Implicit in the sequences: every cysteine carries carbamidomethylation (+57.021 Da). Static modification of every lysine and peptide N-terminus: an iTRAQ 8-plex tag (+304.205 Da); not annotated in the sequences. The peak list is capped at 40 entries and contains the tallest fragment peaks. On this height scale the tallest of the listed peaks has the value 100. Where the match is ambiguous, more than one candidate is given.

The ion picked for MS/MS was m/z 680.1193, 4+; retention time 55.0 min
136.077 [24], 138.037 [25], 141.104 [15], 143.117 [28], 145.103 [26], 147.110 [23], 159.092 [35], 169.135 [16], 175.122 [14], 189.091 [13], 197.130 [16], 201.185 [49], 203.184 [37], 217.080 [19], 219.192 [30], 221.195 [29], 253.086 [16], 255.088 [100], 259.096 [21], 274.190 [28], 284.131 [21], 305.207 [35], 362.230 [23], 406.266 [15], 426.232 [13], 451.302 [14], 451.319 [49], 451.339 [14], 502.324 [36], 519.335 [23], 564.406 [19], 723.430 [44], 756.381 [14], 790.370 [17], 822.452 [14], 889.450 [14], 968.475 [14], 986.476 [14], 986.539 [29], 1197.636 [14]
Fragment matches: y1 +R = 175.122, y2 +V = 274.190, y6 = 790.370, y7 +V = 889.450, b1 +T = 406.266, b2 +L = 519.335, b4 +FG = 723.430, imm(W) = 159.092
Top hit: TLFGIEIEPADGLAPVWNTDVR - 90%
Modifications: only the fixed ones | Elemental formula: C117[13C]7H193N30[15N]O37 | Error: +3.8 ppm | Share of listed intensity explained: 19% | Backbone bonds with an ion: 7 of 21 | Protein: Serine hydroxymethyltransferase (Ahy_Scaffold1g107467, A0A444WW04) | Location: 911-932 | Taxon: Arachis hypogaea

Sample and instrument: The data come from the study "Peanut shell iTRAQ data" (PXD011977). The sample material stems from Arachis hypogaea. Experimental condition: run type: fraction series; material: shell; extract: high-pH reversed-phase peptide fraction; itraq channels: mixed treatment conditions. Proteolysis was carried out with trypsin. Instrument of acquisition: TripleTOF 5600.